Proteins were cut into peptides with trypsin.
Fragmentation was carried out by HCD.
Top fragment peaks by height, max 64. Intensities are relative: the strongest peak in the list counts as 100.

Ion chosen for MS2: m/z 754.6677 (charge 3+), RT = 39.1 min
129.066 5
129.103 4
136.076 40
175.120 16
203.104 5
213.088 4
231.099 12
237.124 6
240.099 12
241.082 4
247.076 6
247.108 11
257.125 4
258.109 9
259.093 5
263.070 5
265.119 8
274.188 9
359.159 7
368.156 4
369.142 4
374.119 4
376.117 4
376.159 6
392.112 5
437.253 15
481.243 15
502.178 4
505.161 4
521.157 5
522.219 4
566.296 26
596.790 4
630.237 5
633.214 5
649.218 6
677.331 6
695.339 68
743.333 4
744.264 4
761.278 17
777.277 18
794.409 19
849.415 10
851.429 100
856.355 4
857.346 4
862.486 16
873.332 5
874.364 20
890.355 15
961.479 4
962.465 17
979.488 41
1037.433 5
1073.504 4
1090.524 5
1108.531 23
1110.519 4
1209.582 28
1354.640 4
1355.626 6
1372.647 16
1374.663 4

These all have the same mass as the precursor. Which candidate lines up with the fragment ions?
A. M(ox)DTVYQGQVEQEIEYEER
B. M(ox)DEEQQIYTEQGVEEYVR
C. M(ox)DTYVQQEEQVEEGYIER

Selected: B, M(ox)DEEQQIYTEQGVEEYVR.

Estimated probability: 0.99
Peak identities: 175.120 is y1; 274.188 is y2; 437.253 is y3; 566.296 is y4; 695.339 is y5; 794.409 is y6; 851.429 is y7; 979.488 is y8; 1108.531 is y9; 1209.582 is y10; 1372.647 is y11; 263.070 is b2; 392.112 is b3; 521.157 is b4; 649.218 is b5; 777.277 is b6; 890.355 is b7; 677.331 is y5-H2O; 961.479 is y8-H2O; 962.465 is y8-NH3; 481.243 is y8-H2O^2; 1090.524 is y9-H2O; 1354.640 is y11-H2O; 1355.626 is y11-NH3; 873.332 is b7-NH3; 203.104 is internal-TE-CO; 213.088 is internal-TE-H2O; 231.099 is internal-TE; 237.124 is internal-YT-CO; 240.099 is internal-EQ-H2O; 241.082 is internal-EE-H2O; 247.108 is internal-YT-H2O; 257.125 is internal-QQ; 258.109 is internal-EQ; 259.093 is internal-EE; 265.119 is internal-YT; 359.159 is internal-TEQ; 374.119 is internal-DEE; 502.178 is internal-DEEQ; 522.219 is internal-YTEQ; 136.076 is imm Y